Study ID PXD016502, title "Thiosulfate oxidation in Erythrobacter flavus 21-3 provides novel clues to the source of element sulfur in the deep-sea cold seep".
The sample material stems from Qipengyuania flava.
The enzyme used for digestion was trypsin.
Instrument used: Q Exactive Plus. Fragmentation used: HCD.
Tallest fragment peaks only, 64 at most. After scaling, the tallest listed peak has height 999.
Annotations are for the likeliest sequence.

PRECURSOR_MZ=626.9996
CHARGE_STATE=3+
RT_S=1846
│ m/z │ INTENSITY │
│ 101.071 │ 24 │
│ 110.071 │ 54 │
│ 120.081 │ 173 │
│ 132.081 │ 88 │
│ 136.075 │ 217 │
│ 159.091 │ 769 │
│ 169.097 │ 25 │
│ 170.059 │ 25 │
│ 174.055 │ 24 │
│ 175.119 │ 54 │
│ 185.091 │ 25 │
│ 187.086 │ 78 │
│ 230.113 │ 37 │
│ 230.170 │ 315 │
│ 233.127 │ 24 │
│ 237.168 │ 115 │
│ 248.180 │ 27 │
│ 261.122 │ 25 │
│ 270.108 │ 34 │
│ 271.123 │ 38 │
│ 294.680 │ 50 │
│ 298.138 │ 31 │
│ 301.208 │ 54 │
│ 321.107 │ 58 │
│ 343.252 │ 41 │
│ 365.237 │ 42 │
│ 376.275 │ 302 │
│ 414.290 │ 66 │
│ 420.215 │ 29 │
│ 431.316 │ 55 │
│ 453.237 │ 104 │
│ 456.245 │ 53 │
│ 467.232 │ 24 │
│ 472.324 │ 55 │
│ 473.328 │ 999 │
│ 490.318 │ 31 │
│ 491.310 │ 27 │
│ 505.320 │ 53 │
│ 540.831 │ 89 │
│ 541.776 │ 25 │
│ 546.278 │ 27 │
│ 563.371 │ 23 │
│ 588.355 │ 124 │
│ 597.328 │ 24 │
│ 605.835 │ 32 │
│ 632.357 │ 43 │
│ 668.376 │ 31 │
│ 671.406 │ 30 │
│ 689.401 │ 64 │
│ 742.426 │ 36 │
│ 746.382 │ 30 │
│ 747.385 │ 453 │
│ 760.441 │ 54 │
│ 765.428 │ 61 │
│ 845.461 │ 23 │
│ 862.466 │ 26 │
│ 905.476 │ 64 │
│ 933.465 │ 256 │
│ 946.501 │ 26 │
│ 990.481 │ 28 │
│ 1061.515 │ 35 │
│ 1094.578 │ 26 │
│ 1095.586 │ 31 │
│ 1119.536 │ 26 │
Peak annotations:
376.28 y1+ +K(tmt)
473.33 y2+ +P
237.17 y2++
588.36 y3+ +D
294.68 y3++
689.40 y4+ +T
760.44 y5+ +A
301.21 b1+ +(tmt)-A
414.29 b2+ +L
632.36 b3+ +W(diox)
747.39 b4+ +D
933.47 b5+ +W
1119.54 b6+ +W
742.43 y5-H2O+
159.09 immonium W
230.17 cleaved tag
Match: (tmt)-ALW(diox)DWWATDPK(tmt) (highly likely)
PTMs: a TMT 6/10/11-plex tag on the N-terminus, dioxidation on W3 and a TMT 6/10/11-plex tag on K11
Precursor mass error: +2.8 ppm
Intensity explained: 63%
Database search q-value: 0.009
Precursor neutral mass: 1877.977 Da